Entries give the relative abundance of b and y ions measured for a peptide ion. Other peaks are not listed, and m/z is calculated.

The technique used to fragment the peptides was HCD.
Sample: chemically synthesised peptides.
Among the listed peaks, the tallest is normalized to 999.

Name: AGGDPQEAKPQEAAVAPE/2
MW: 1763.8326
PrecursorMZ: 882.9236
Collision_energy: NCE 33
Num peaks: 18
129.0659 20 b2
148.0604 20 y1
186.0873 20 b3
245.1132 999 y2
301.1143 80 b4
316.1503 150 y3
398.1670 10 b5
526.2256 40 b6
604.7808 20 b12 2+
640.2993 50 b13 2+
655.2682 90 b7
675.8179 40 b14 2+
726.3053 120 b8
854.4003 50 b9
1279.5913 10 b13
1350.6284 30 b14
1449.6969 20 b15
1520.7340 40 b16

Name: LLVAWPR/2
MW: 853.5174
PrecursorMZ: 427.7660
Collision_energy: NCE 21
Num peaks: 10
227.1754 529 b2
272.1717 50 y2
314.6819 110 y5 2+
326.2438 90 b3
371.2239 30 y6 2+
397.2809 30 b4
458.2510 180 y3
529.2881 400 y4
628.3566 999 y5
741.4406 90 y6

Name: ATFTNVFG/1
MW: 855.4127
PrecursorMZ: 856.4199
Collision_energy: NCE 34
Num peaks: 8
173.0921 295 b2
223.1077 307 y2
320.1605 216 b3
322.1761 91 y3
421.2082 500 b4
535.2511 454 b5
634.3195 999 b6
781.3879 57 b7

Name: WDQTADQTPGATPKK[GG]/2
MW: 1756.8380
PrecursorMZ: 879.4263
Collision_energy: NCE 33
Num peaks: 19
261.1557 170 y1
302.1135 110 b2
389.2507 130 y2
430.1721 140 b3
486.3035 999 y3
531.2198 60 b4
587.3511 200 y4
602.2569 40 b5
658.3882 40 y5
715.4097 70 y6
717.2839 50 b6
812.4625 949 y7
845.3424 20 b7
913.5101 180 y8
946.3901 20 b8
1041.5687 80 y9
1156.5957 180 y10
1227.6328 150 y11
1328.6804 120 y12

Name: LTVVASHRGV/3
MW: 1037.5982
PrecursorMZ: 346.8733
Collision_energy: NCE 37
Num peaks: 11
215.1390 70 b2
234.6375 150 y4 2+
278.1535 200 y5 2+
313.6721 180 y6 2+
331.2088 190 y3
363.2063 40 y7 2+
468.2677 210 y4
555.2997 470 y5
626.3369 999 y6
725.4053 480 y7
824.4737 10 y8

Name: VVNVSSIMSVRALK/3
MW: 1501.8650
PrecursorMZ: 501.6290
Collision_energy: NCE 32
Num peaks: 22
147.1128 220 y1
199.1441 480 b2
260.1969 120 y2
313.1870 310 b3
331.2340 40 y3
402.7416 80 y7 2+
412.2554 10 b4
459.2837 110 y8 2+
487.3351 100 y4
502.7997 180 y9 2+
546.3157 719 y10 2+
586.4035 120 y5
595.8499 250 y11 2+
622.3450 30 b12 2+
652.8714 729 y12 2+
673.4355 549 y6
702.4056 210 y13 2+
804.4760 949 y7
917.5601 290 y8
1004.5921 380 y9
1091.6241 999 y10
1190.6925 40 y11

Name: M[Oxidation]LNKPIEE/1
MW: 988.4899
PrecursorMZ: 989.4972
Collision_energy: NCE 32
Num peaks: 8
261.1267 949 b2
375.1697 869 b3
487.2399 999 y4
503.2646 320 b4
615.3348 519 y5
713.4014 200 b6
729.3777 410 y6
842.4618 180 y7

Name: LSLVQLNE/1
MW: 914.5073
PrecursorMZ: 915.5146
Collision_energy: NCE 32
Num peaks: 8
201.1234 526 b2
262.1034 552 y2
314.2074 999 b3
375.1874 237 y3
413.2758 920 b4
503.2460 315 y4
541.3344 789 b5
654.4185 237 b6

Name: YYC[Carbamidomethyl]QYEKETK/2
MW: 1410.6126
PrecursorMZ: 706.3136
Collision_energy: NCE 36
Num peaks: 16
147.1128 370 y1
248.1605 739 y2
327.1339 490 b2
377.2031 310 y3
487.1646 290 b3
505.2980 679 y4
543.2502 410 y8 2+
615.2231 110 b4
624.7819 200 y9 2+
634.3406 529 y5
778.2865 20 b5
797.4039 919 y6
925.4625 340 y7
1085.4932 999 y8
1164.4667 70 b8
1248.5565 150 y9

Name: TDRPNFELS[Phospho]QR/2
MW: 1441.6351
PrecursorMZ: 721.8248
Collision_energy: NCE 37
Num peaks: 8
175.1190 999 y1
217.0819 210 b2
303.1775 370 y2
373.1830 839 b3
584.2787 120 b5
731.3471 290 b6
860.3897 779 b7
973.4738 919 b8

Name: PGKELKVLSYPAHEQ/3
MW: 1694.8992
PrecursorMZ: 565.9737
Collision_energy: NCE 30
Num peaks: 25
147.0764 809 y1
155.0815 40 b2
276.1190 60 y2
291.1375 120 y5 2+
327.2027 50 b6 2+
372.6692 50 y6 2+
376.7369 130 b7 2+
412.2191 40 b4
413.1779 180 y3
433.2789 180 b8 2+
472.7273 30 y8 2+
484.2150 60 y4
525.3031 200 b5
558.3266 140 b10 2+
581.2678 999 y5
586.3090 30 y10 2+
642.3715 70 b12 2+
653.3981 260 b6
710.9010 150 b13 2+
744.3311 240 y6
752.4665 150 b7
775.4223 200 b14 2+
831.3632 509 y7
944.4472 260 y8
1043.5156 100 y9

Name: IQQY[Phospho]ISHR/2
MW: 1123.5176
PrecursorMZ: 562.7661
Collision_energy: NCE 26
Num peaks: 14
175.1190 130 y1
242.1499 519 b2
312.1779 60 y2
370.2085 80 b3
399.2099 200 y3
442.1947 200 y6 2+
506.2240 390 y7 2+
512.2939 170 y4
613.2382 80 b4
726.3222 30 b5
755.3236 360 y5
883.3822 999 y6
950.4131 30 b7
1011.4408 10 y7

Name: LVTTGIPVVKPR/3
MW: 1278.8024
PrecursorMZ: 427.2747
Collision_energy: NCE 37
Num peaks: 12
175.1190 20 y1
213.1598 80 b2
272.1717 130 y2
299.7054 20 y5 2+
348.2318 260 y6 2+
400.2667 80 y3
499.3351 290 y4
598.4035 120 y5
695.4563 999 y6
808.5403 10 y7
865.5618 90 y8
966.6095 10 y9

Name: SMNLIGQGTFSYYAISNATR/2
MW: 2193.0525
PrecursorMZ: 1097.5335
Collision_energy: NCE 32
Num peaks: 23
175.1190 80 y1
219.0798 210 b2
276.1666 60 y2
333.1227 949 b3
347.2037 50 y3
446.2068 609 b4
461.2467 70 y4
548.2787 410 y5
559.2908 120 b5
616.3123 30 b6
661.3628 170 y6
732.3999 230 y7
744.3709 30 b7
801.3923 20 b8
895.4632 250 y8
1058.5265 150 y9
1145.5586 310 y10
1292.6270 290 y11
1393.6747 180 y12
1450.6962 549 y13
1578.7546 160 y14
1635.7761 999 y15
1748.8602 200 y16